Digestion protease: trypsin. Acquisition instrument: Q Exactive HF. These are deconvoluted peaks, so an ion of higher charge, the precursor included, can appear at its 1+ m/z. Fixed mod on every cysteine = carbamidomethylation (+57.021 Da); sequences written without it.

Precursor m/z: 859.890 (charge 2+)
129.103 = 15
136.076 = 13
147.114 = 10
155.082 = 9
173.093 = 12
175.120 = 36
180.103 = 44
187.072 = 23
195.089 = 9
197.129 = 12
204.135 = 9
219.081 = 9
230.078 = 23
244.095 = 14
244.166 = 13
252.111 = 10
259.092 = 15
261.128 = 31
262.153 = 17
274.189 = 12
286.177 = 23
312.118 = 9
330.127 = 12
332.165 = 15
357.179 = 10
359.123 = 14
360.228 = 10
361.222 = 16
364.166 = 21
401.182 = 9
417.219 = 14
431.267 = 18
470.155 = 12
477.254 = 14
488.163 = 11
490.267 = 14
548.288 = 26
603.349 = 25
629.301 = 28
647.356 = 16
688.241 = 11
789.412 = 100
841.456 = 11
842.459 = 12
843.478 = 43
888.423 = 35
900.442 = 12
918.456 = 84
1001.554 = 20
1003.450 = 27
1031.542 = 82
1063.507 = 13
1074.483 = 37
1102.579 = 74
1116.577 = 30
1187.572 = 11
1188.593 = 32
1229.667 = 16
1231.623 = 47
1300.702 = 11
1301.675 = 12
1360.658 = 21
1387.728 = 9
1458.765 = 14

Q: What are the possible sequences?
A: {"DGGEEEALEGELEVSR": 0.99}

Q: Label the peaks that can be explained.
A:
y1	175.12
y2	262.15
y3	361.22
y4	490.27
y5	603.35
y7	789.41
y8	918.46
y9	1031.54
y10	1102.58
y11	1231.62
y12	1360.66
b3	230.08
b4	359.12
b5	488.16
b7	688.24
y8-H2O	900.44
b5-H2O	470.16
internal GE	187.07
internal GGE	244.10
internal EE	259.09

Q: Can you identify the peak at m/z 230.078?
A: The peak at m/z 230.078 is b3: the first 3 residues (DGG), charge 1+.

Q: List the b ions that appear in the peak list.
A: b3, b4, b5 and b7.

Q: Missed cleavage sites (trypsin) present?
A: Count: 0.

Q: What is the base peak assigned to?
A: The identity of the m/z 789.412 peak is y7: the last 7 residues (GELEVSR), charge 1+.